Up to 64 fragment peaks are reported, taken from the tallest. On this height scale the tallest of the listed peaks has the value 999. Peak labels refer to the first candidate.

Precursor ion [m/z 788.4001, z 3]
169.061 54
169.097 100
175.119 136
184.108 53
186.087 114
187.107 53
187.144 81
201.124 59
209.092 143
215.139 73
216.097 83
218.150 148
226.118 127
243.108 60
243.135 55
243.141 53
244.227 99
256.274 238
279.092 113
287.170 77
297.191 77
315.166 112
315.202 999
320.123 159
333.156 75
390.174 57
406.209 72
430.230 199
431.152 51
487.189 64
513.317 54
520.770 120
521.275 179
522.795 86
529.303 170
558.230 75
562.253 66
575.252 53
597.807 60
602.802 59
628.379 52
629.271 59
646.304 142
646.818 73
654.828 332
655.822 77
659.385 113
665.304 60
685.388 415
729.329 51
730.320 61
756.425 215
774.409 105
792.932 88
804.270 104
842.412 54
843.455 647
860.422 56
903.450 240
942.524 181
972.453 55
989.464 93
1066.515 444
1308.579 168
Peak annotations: y2 +AK 218.150 | y3 +P 315.202 | y4 +D 430.230 | y5 +V 529.303 | y7 +GV 685.388 | y8 +A 756.425 | y9 +S 843.455 | y10 +V 942.524 | b2 +GQ 186.087 | b3 +G 243.108 | b4 +F 390.174 | b6 +NA 575.252 | b7 +A 646.304 | b9 +TL 860.422 | b10 +E 989.464 | b13 +FGD 1308.579 | y2-NH3 201.124 | y3-H2O 297.191 | b2-NH3 169.061 | b5-NH3 487.189 | b6-NH3 558.230 | b7-NH3 629.271 | b8-H2O 729.329 | b8-NH3 730.320 | b9-H2O 842.412 | b10-NH3 972.453 | int(PA) 169.097 | int(VS) 187.107 | int(TL-CO) 187.144 | int(TL) 215.139 | int(SAG) 216.097 | int(LE) 243.135 | int(VSAG) 315.166 | int(FGD) 320.123 | int(QGF) 333.156
Peptide: GQGFNAATLEFGDLVSAGVVDPAK
P(correct): 99%
Modifications: none | Molecular formula: C105H163N27O35 | Precursor mass error: -0.9 ppm | Share of listed intensity explained: 60% | Bonds covered: 16 of 23 | Organism: Mycolicibacterium smegmatis | Order not shown by the fragments: G1-Q2, N5-A6, T8-L9, F11-D13, G18-V19, A23-K24

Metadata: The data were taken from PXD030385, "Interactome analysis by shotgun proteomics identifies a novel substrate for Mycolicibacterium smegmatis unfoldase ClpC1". Species of origin: Mycolicibacterium smegmatis MC2 155. Sample details: strain: MC2155; treatment: anti-FLAG co-immunoprecipitation. Digestion: trypsin. The instrument in this experiment was Q Exactive.